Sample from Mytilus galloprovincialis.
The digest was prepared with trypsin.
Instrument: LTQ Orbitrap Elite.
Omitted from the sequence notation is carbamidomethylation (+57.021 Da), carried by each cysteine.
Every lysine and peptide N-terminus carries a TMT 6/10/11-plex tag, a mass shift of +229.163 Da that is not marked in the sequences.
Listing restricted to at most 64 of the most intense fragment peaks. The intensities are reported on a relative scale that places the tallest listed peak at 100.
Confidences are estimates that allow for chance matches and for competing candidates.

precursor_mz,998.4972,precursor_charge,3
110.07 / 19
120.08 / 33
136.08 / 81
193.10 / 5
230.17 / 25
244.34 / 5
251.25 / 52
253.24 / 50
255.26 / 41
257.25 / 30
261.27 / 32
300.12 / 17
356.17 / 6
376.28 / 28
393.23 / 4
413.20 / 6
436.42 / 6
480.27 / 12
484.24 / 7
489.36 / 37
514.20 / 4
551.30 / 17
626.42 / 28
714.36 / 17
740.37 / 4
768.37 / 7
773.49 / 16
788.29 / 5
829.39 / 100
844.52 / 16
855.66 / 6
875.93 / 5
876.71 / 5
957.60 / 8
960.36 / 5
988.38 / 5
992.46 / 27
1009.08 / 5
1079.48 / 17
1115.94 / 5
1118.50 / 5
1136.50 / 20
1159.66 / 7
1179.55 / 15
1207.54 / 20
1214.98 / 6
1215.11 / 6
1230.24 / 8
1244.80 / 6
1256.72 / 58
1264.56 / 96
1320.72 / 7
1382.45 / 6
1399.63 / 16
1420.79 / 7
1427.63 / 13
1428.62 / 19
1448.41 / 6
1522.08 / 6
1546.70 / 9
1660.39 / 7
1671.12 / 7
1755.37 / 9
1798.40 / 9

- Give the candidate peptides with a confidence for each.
  YSAYDYSGAGYFYPSDLAFHIK [99%]

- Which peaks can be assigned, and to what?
  110.07 -> H immonium, 120.08 -> F immonium, 136.08 -> Y immonium, 230.17 -> intact tag, 300.12 -> int PSD, 356.17 -> int AFH, 376.28 -> y1, 393.23 -> b1, 413.20 -> int PSDL, 480.27 -> b2, 484.24 -> int PSDLA, 489.36 -> y2, 551.30 -> b3, 626.42 -> y3, 714.36 -> b4, 773.49 -> y4, 829.39 -> b5, 844.52 -> y5, 957.60 -> y6, 992.46 -> b6, 1079.48 -> b7, 1118.50 -> b8-H2O, 1136.50 -> b8, 1159.66 -> y8, 1179.55 -> a9, 1207.54 -> b9, 1256.72 -> y9, 1264.56 -> b10, 1399.63 -> a11, 1427.63 -> b11, 1428.62 -> b11 isotope

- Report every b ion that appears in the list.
  b1, b2, b3, b4, b5, b6, b7, b8, b9, b10 and b11.

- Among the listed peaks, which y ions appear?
  y1, y2, y3, y4, y5, y6, y8 and y9.

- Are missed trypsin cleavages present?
  Missed sites: 0.

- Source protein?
  EF-hand domain-containing protein (MGAL_10B022822, A0A8B6HUJ9), residues 147 to 168; number of other genes with the same peptide: 1.